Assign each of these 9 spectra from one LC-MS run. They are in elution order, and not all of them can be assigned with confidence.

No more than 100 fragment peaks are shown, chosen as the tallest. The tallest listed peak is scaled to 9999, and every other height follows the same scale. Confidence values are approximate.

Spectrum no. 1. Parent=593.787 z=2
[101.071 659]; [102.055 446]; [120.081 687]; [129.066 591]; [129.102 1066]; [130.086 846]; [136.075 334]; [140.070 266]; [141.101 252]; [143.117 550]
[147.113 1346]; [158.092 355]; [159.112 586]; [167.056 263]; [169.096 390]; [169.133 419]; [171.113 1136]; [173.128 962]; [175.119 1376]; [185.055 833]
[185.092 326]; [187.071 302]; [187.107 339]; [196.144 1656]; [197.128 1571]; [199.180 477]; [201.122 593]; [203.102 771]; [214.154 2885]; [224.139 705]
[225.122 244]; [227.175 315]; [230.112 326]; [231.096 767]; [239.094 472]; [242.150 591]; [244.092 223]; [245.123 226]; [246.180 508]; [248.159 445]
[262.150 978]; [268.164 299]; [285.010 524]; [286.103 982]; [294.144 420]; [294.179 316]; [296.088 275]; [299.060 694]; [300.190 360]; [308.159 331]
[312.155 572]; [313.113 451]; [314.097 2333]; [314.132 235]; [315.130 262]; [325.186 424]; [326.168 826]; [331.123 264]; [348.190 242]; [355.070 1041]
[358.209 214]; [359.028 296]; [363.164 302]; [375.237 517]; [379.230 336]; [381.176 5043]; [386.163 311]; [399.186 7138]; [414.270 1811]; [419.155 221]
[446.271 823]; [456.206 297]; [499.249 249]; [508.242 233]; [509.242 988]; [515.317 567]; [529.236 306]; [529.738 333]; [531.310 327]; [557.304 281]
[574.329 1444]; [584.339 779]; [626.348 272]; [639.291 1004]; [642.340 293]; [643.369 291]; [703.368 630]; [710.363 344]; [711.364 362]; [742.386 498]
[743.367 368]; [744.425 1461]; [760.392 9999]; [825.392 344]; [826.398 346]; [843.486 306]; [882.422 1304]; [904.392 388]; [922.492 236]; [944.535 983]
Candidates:
1) SD[Dehydrated]EIGEQALSR (60%)
2) S[Dehydrated]DEIGEQALSR (25%)
3) anything else (15%)
Peak identities, taking the likeliest candidate: {"y(1)": 175.119, "y(2)": 262.150, "y(3)": 375.237, "y(4)": 446.271, "y(5)": 574.329, "y(6)": 703.368, "y(7)": 760.392, "b(2)": 185.055, "b(3)": 314.097, "y(1)-NH3": 158.092, "y(2)-NH3": 245.123, "y(3)-NH3": 358.209, "y(5)-NH3": 557.304, "y(7)-H2O": 742.386, "y(7)-NH3": 743.367, "b(3)-H2O": 296.088, "a(3)": 286.103, "internal GEQ": 315.130, "internal GEQA": 386.163, "imm. Q": 101.071, "imm. E": 102.055}

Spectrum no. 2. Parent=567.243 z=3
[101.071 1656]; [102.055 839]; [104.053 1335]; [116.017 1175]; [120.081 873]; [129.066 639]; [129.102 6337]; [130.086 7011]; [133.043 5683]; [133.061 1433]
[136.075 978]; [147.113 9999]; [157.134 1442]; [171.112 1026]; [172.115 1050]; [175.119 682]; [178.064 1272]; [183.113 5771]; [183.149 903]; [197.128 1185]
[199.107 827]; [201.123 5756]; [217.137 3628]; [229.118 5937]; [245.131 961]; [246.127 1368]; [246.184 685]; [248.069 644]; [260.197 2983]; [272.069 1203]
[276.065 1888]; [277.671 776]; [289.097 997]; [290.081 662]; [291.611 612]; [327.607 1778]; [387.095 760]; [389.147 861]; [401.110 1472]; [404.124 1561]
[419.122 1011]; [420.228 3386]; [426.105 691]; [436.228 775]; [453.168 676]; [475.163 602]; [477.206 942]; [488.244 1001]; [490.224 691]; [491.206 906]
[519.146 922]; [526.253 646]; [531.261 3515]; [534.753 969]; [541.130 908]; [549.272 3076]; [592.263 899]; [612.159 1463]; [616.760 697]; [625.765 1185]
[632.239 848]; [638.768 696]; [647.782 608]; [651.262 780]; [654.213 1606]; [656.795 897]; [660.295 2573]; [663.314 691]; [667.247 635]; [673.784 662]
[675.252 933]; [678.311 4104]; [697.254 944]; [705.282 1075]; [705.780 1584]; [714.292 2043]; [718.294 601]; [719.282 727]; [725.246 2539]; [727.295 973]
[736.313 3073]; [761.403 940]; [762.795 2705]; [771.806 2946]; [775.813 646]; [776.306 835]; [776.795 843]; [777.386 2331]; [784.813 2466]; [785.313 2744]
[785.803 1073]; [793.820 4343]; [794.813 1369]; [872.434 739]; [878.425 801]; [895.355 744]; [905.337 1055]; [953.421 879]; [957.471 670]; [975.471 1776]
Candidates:
1) IDC[Carbamidomethyl]QDAPTVEEC[Carbamidomethyl]IK with a sodium ion in place of a proton (+21.982 Da) (unlocalised) (90%)
Peak identities: {"y(1)": 147.113, "y(2)": 260.197, "y(3)": 420.228, "y(4)": 549.272, "y(5)": 678.311, "y(6)": 777.386, "y(7)": 878.425, "y(8)": 975.471, "y(8)^2": 488.244, "y(10)^2": 592.263, "y(12)^2": 736.313, "y(13)^2": 793.820, "b(2)": 229.118, "b(3)": 389.147, "b(5)": 654.213, "b(6)": 725.246, "y(1)-H2O": 129.102, "y(1)-NH3": 130.086, "y(4)-H2O": 531.261, "y(5)-H2O": 660.295, "y(8)-H2O": 957.471, "y(11)-NH3^2": 647.782, "y(12)-H2O^2": 727.295, "y(13)-H2O^2": 784.813, "y(13)-NH3^2": 785.313, "b(8)-H2O": 905.337, "a(2)": 201.123, "a(6)": 697.254, "internal PT-CO": 171.112, "internal PT": 199.107, "internal DC[Carbamidomethyl]-CO": 248.069, "internal EC[Carbamidomethyl]-H2O": 272.069, "internal DC[Carbamidomethyl]": 276.065, "internal C[Carbamidomethyl]Q": 289.097, "internal EC[Carbamidomethyl]": 290.081, "internal EEC[Carbamidomethyl]-H2O": 401.110, "internal DC[Carbamidomethyl]Q": 404.124, "internal EEC[Carbamidomethyl]": 419.122, "internal C[Carbamidomethyl]QD[Cation:Na]": 426.105, "internal DC[Carbamidomethyl]QD[Cation:Na]": 541.130, "imm. Q": 101.071, "imm. E": 102.055, "imm. C(cam)": 133.043}

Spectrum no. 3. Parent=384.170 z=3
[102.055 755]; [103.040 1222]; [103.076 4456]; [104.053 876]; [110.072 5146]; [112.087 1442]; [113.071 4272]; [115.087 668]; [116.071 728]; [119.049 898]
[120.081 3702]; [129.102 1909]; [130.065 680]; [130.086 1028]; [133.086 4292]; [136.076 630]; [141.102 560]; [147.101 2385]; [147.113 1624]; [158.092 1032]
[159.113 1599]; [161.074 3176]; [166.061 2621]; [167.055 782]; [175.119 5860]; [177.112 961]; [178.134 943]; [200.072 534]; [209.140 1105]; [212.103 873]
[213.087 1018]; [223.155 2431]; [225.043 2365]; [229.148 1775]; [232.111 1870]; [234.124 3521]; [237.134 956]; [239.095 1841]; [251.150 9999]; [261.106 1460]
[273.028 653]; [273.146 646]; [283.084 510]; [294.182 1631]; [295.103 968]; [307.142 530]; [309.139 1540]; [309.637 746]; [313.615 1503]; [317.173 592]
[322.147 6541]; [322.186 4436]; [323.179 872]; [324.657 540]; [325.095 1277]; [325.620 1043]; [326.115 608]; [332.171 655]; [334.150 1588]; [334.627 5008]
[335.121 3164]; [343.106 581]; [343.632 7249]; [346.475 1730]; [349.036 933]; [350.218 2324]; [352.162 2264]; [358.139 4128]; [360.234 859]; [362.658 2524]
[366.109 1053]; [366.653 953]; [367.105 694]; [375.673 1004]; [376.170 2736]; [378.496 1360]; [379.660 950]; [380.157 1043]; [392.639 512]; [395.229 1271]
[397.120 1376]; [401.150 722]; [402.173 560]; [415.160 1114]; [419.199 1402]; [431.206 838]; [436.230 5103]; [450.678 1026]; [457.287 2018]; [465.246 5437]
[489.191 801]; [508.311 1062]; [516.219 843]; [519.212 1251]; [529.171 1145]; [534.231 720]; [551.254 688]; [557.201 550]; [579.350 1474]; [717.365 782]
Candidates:
1) LHVDPDNFR plus a calcium ion in place of two protons (+37.947 Da), site not determined (90%)
Peak identities: {"y(1)": 175.119, "y(2)": 322.186, "y(3)": 436.230, "y(4)": 551.254, "y(5)^2": 324.657, "y(6)^2": 401.150, "y(7)^2": 450.678, "y(8)^2": 519.212, "y(8)^3": 346.475, "b(2)": 251.150, "b(3)": 350.218, "b(6)^2": 358.139, "b(7)^2": 415.160, "y(1)-NH3": 158.092, "y(3)-NH3": 419.199, "y(4)-NH3": 534.231, "a(2)": 223.155, "precursor-NH3^3": 378.496, "imm. H": 110.072, "imm. R-NH3": 112.087, "imm. F": 120.081}

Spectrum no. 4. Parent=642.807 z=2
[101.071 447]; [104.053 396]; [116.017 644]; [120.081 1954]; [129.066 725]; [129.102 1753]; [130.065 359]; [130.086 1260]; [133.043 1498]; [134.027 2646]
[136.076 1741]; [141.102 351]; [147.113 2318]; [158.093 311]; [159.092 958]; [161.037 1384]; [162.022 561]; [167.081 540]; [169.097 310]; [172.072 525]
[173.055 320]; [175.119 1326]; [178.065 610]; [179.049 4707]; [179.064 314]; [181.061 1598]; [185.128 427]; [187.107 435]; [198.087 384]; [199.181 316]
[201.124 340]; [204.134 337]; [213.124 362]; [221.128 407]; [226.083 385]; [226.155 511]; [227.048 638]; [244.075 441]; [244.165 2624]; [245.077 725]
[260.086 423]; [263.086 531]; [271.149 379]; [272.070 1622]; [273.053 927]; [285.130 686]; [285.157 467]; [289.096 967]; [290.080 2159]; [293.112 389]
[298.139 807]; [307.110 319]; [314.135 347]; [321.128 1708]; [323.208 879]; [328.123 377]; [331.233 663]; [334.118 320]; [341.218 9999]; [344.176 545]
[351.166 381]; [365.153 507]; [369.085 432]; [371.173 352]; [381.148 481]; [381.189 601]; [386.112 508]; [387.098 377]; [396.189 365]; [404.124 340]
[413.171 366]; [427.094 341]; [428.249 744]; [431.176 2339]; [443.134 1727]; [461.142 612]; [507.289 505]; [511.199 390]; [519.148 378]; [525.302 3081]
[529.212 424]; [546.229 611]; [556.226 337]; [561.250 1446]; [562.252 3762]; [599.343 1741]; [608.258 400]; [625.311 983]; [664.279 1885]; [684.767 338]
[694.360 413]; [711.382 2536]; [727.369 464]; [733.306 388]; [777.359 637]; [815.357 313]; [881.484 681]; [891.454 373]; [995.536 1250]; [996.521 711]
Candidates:
1) C[Carbamidomethyl]QN[Deamidated]GIWPSPPK (55%)
2) C[Carbamidomethyl]Q[Deamidated]NGIWPSPPK (40%)
Peak identities, taking the likeliest candidate: {"y(1)": 147.113, "y(2)": 244.165, "y(3)": 341.218, "y(4)": 428.249, "y(5)": 525.302, "y(6)": 711.382, "y(8)": 881.484, "y(9)": 996.521, "b(2)": 289.096, "b(3)": 404.124, "b(4)": 461.142, "y(1)-H2O": 129.102, "y(1)-NH3": 130.086, "y(2)-H2O": 226.155, "y(3)-H2O": 323.208, "y(5)-H2O": 507.289, "y(6)-NH3": 694.360, "b(2)-NH3": 272.070, "b(3)-H2O": 386.112, "b(3)-NH3": 387.098, "b(4)-H2O": 443.134, "a(1)": 133.043, "internal WPS": 371.173, "imm. Q": 101.071, "imm. W": 159.092}

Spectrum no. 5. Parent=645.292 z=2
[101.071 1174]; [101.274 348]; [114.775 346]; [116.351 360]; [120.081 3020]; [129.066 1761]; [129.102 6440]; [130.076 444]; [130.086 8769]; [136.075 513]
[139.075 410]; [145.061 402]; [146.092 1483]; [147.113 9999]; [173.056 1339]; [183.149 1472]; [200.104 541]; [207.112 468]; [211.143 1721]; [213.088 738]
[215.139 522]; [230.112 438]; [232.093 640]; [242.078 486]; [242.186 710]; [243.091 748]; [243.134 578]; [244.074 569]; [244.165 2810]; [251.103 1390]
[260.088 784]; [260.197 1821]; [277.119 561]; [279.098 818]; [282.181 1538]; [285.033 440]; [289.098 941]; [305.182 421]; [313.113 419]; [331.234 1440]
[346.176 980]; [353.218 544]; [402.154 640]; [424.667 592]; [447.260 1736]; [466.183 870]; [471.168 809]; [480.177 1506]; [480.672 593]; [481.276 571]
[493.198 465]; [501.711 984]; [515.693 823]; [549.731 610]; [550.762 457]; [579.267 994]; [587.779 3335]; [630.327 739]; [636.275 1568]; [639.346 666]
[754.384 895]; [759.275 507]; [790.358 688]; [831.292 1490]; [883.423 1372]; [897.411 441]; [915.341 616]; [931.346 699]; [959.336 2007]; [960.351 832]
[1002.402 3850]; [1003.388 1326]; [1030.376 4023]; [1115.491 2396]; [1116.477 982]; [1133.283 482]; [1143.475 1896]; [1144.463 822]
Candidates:
1) DGSFEC[Carbamidomethyl]IQAIK and a sodium ion in place of a proton (+21.982 Da), position not fixed by the fragments (90%)
Peak identities: {"y(1)": 147.113, "y(2)": 260.197, "y(3)": 331.234, "y(7)": 883.423, "y(10)^2": 587.779, "b(2)": 173.056, "b(3)": 260.088, "b(7)": 831.292, "b(10)": 1143.475, "y(1)-H2O": 129.102, "y(1)-NH3": 130.086, "y(2)-H2O": 242.186, "y(9)-NH3^2": 550.762, "y(10)-NH3^2": 579.267, "b(3)-H2O": 242.078, "a(2)": 145.061, "a(3)": 232.093, "internal QA": 200.104, "imm. Q": 101.071, "imm. F": 120.081}

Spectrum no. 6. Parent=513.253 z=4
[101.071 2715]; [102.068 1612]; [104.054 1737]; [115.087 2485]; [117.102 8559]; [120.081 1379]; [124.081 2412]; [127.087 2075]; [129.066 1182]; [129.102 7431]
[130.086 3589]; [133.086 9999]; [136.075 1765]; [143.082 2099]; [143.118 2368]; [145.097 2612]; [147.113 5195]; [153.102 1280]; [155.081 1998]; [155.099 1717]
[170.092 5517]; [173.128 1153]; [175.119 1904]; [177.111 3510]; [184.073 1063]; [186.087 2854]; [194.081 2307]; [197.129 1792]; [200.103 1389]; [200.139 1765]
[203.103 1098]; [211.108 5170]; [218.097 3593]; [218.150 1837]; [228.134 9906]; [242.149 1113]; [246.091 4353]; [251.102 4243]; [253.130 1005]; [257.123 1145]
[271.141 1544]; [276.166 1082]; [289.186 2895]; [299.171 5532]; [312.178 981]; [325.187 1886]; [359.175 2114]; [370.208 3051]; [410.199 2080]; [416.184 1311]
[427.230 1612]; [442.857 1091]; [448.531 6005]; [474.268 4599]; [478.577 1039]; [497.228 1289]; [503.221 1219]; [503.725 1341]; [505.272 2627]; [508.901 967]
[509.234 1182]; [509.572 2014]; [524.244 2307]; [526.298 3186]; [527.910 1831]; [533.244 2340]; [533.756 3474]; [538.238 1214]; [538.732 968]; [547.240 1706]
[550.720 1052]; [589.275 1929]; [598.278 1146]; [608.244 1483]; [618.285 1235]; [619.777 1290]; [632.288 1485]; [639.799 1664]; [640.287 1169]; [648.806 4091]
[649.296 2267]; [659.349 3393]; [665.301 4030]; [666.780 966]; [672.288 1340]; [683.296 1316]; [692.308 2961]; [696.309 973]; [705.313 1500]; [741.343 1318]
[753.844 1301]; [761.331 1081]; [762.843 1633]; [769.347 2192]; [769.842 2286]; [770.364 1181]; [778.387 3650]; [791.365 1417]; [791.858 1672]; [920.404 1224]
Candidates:
1) VQAAVGPMTESLGQGQGQAAK with a sodium ion in place of a proton (+21.982 Da) (unlocalised) (90%)
Source protein: Apolipoprotein A-II (LOC106605687, A0A1S3RYP1)
Peak identities: {"y(1)": 147.113, "y(2)": 218.150, "y(3)": 289.186, "y(3)^2": 145.097, "y(5)": 474.268, "y(7)": 659.349, "y(12)^2": 598.278, "y(13)^2": 648.806, "y(16)^2": 791.365, "b(2)": 228.134, "b(3)": 299.171, "b(4)": 370.208, "b(6)": 526.298, "y(1)-H2O": 129.102, "y(1)-NH3": 130.086, "y(12)-H2O^2": 589.275, "y(13)-H2O^2": 639.799, "y(15)-H2O^2": 753.844, "b(2)-NH3": 211.108, "a(2)": 200.139, "internal AAV": 242.149, "internal GQA": 257.123, "internal QAA": 271.141, "internal AVGP": 325.187, "imm. Q": 101.071, "imm. M": 104.054}

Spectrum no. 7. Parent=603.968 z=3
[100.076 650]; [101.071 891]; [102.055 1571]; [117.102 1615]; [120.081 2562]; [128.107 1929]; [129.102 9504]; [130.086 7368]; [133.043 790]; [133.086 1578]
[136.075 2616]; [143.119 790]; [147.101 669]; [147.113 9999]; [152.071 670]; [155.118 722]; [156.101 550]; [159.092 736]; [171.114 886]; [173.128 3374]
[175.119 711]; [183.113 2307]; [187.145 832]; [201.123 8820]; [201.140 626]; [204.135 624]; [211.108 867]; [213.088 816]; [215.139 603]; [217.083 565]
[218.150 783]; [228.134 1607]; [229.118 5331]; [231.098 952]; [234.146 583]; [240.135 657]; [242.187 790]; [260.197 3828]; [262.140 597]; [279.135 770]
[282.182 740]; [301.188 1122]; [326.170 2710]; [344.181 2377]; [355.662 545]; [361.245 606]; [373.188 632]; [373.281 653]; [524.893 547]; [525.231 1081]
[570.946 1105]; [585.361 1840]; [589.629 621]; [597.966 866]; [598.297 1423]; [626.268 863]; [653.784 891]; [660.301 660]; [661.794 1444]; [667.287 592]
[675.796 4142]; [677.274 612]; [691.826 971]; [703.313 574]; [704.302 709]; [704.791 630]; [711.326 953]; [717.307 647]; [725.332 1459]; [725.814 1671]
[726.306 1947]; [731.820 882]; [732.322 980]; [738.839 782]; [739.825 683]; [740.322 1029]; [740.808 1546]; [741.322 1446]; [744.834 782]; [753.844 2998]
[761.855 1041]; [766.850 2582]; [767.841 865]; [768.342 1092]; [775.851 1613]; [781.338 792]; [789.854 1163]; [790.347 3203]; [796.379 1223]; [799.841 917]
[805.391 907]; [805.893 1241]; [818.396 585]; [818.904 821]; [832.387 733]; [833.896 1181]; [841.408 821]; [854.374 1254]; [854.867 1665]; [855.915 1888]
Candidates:
1) VTVQQGSPVTEGEVTLK + a calcium ion in place of two protons (+37.947 Da) (site open) (40%)
2) anything else (60%)
Peak identities: {"y(1)": 147.113, "y(2)": 260.197, "y(3)": 361.245, "y(13)^2": 691.826, "y(15)^2": 805.391, "y(16)^2": 855.915, "y(16)^3": 570.946, "b(2)": 201.123, "y(1)-H2O": 129.102, "y(1)-NH3": 130.086, "y(2)-H2O": 242.187, "y(15)-H2O^2": 796.379, "b(2)-H2O": 183.113, "b(3)-H2O": 282.182, "a(2)": 173.128, "precursor-H2O^3": 597.966, "precursor-NH3^3": 598.297, "imm. Q": 101.071, "imm. E": 102.055, "y(15)^2 isotope": 805.893}

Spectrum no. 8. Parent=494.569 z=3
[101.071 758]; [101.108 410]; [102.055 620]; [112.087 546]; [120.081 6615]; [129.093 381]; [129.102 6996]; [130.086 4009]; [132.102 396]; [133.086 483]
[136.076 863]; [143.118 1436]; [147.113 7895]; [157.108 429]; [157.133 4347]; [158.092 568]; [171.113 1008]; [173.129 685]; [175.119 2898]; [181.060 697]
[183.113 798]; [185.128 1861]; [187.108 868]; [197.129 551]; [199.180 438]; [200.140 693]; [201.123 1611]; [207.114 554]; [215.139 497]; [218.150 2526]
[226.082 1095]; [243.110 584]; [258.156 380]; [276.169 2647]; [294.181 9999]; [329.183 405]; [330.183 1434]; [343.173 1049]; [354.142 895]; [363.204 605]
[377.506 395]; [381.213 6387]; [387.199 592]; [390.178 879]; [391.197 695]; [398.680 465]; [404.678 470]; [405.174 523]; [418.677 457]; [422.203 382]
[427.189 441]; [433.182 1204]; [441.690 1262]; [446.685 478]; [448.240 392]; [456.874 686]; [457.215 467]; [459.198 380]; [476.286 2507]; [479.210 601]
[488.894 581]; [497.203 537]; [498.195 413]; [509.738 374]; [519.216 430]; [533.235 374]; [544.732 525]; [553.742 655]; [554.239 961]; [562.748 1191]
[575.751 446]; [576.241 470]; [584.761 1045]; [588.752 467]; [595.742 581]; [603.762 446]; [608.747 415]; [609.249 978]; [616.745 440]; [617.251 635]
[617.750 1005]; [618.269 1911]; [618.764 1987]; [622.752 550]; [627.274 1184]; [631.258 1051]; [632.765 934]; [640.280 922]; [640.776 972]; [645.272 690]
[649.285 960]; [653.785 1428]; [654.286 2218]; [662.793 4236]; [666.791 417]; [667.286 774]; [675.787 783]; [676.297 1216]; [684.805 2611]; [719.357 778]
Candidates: no confident match

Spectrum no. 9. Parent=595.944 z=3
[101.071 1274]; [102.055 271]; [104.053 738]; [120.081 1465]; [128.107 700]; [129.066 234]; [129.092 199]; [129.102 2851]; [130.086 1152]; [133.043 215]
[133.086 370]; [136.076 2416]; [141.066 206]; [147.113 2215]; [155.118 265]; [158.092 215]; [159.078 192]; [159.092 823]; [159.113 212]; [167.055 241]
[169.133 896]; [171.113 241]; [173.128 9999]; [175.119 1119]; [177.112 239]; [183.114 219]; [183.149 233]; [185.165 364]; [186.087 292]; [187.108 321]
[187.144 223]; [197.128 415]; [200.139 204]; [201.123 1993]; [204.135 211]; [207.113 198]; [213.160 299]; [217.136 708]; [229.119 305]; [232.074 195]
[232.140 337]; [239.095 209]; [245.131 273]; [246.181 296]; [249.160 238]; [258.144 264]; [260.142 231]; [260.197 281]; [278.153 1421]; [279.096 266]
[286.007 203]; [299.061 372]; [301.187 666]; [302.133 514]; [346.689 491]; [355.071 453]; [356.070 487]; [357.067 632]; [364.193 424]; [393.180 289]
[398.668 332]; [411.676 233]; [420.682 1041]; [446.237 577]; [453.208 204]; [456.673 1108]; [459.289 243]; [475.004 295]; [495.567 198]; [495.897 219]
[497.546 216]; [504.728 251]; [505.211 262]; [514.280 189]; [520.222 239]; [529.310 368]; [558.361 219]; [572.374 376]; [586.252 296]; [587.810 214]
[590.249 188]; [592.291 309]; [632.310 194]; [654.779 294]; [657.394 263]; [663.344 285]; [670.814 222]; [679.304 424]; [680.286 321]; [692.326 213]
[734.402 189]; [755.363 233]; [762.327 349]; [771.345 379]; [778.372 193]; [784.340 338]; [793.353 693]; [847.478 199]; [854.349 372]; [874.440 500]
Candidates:
1) TVSDVLDQQVGQTDMK with a sodium ion in place of a proton (+21.982 Da); the site is not settled (90%)
Source protein: Apolipoprotein B-100 isoform X1 (apobb.1, A0A1S3M8X5)
Peak identities: {"y(1)": 147.113, "y(2)": 278.153, "y(3)": 393.180, "y(6)": 679.304, "y(7)": 778.372, "y(10)^2": 586.252, "y(12)^2": 692.326, "y(14)^2": 793.353, "b(2)": 201.123, "y(1)-H2O": 129.102, "y(1)-NH3": 130.086, "y(2)-H2O": 260.142, "y(14)-H2O^2": 784.340, "b(2)-H2O": 183.114, "a(2)": 173.128, "internal VSD": 302.133, "imm. Q": 101.071, "imm. M": 104.053}

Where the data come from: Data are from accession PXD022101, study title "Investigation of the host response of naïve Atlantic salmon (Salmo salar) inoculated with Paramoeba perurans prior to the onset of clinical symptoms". Organism: Salmo salar. The sample: material: blood serum. The proteins underwent trypsin digestion. Run on Q Exactive, fragmented with HCD.